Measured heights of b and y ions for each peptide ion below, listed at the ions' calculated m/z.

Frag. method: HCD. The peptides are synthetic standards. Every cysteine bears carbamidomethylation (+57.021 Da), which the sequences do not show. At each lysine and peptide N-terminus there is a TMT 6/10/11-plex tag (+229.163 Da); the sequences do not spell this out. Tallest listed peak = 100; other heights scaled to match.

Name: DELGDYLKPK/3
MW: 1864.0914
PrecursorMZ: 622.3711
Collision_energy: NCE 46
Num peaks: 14
345.197 46 b1
376.276 30 y1
415.797 3 y3 2+
472.339 6 y4 2+
473.328 97 y2
474.240 48 b2
553.871 5 y5 2+
587.324 15 b3
644.345 10 b4
696.892 2 b8 2+
759.372 100 b5
830.586 2 y3
922.436 26 b6
1035.520 10 b7

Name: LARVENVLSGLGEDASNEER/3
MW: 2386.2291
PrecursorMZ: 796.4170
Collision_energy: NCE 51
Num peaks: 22
175.119 100 y1
285.700 37 b3 2+
304.162 62 y2
335.234 3 b4 2+
343.254 56 b1
399.755 49 b5 2+
414.291 46 b2
433.204 6 y3
456.777 53 b6 2+
506.311 20 b7 2+
547.247 11 y4
562.853 12 b8 2+
570.393 10 b3
606.369 8 b9 2+
634.279 10 y5
634.880 15 b10 2+
705.316 35 y6
719.933 4 b12 2+
798.503 14 b5
820.343 4 y7
912.546 20 b6
1011.615 6 b7

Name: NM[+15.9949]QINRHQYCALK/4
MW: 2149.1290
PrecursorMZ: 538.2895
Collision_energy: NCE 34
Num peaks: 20
360.717 6 y4 2+
376.276 100 y1
423.222 44 b8 3+
477.577 25 b9 3+
489.360 81 y2
491.249 6 b2
501.771 19 b6 2+
530.920 31 b10 3+
554.599 12 b11 3+
560.397 75 y3
570.301 50 b7 2+
619.307 12 b3
634.330 44 b8 2+
709.880 25 y9 2+
715.862 19 b9 2+
720.428 38 y4
766.422 6 y10 2+
795.877 6 b10 2+
831.396 12 b11 2+
883.491 6 y5

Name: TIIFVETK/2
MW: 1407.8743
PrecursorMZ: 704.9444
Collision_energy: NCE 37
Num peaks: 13
331.218 13 b1
376.276 18 y1
444.302 16 b2
477.323 7 y2
557.386 13 b3
606.366 7 y3
704.454 10 b4
705.434 100 y4
803.523 5 b5
852.503 7 y5
932.565 4 b6
965.587 5 y6
1078.671 2 y7

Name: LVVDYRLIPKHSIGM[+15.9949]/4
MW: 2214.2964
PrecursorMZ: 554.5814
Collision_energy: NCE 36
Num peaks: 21
166.053 19 y1
223.075 23 y2
336.159 4 y3
343.254 7 b1
423.191 2 y4
442.323 7 b2
488.295 3 b6 2+
507.784 4 y7 2+
520.636 30 y11 3+
541.391 4 b3
544.837 2 b7 2+
552.692 34 b10 3+
560.250 2 y5
598.378 24 b11 3+
601.379 4 b8 2+
620.868 1 y9 2+
627.389 23 b12 3+
656.418 100 b4
665.084 5 b13 3+
684.091 7 b14 3+
698.918 2 y10 2+

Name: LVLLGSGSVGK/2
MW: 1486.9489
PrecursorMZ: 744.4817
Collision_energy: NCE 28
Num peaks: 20
343.254 58 b1
376.276 12 y1
433.297 35 y2
442.323 68 b2
532.366 11 y3
555.407 69 b3
619.398 9 y4
668.491 85 b4
676.419 25 y5
725.512 23 b5
763.451 24 y6
812.544 18 b6
820.473 100 y7
869.566 8 b7
933.557 46 y8
956.598 8 b8
1046.641 43 y9
1055.666 11 b9
1112.688 6 b10
1145.709 28 y10